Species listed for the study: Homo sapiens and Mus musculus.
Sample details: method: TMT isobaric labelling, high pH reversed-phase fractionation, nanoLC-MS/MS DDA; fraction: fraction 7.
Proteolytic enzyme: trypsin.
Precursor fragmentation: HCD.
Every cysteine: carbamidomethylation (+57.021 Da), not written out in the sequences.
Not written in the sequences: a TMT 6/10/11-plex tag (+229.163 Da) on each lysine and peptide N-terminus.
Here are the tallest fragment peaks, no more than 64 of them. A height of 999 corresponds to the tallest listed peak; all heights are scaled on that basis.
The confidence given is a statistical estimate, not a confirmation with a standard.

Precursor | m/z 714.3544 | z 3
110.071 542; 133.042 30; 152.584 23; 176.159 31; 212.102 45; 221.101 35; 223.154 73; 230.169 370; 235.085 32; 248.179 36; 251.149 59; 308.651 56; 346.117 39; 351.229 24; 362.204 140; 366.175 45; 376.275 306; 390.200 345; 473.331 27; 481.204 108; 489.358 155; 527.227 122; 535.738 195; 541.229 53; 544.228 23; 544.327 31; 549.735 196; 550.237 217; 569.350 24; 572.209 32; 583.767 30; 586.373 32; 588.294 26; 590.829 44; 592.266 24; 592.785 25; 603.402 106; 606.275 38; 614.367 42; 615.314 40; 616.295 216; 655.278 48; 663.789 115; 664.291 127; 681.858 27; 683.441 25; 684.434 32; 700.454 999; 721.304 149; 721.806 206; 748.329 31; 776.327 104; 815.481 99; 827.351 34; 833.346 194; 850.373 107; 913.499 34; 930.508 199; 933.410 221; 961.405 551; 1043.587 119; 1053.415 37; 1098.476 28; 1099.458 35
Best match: CPECGQHLDDPNLK (secure, 99%)
Formula: C84[13C]8H147N23[15N]2O29S2
Calculated mass: 2140.0447 Da
Precursor mass error: -1.6 ppm
Share of listed intensity explained: 83%
Backbone bonds with an ion: 12 of 13
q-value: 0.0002
Organism: Mus musculus
Order not shown by the fragments: P2-E3
Fragment matches:
- imm(H), 110.071
- imm(C(cam)), 133.042
- int(PN), 212.102
- int(HL-CO), 223.154
- whole tag, 230.169
- int(HL), 251.149
- int(CGQ), 346.117
- a1+, 362.204
- int(HLD), 366.175
- y1+, 376.275
- b1+, 390.200
- int(HLDD), 481.204
- y2+, 489.358
- b7++, 549.735
- b7++ 13C, 550.237
- int(PECGQ), 572.209
- y3-NH3+, 586.373
- y8++, 590.829
- y3+, 603.402
- b8++, 606.275
- b3+, 616.295
- b9-NH3++, 655.278
- b9++, 663.789
- b9++ 13C, 664.291
- y4+, 700.454
- b10++, 721.304
- b10++ 13C, 721.806
- a4+, 748.329
- b4+, 776.327
- y5+, 815.481
- b5+, 833.346
- y6+, 930.508
- a6+, 933.410
- b6+, 961.405
- y7+, 1043.587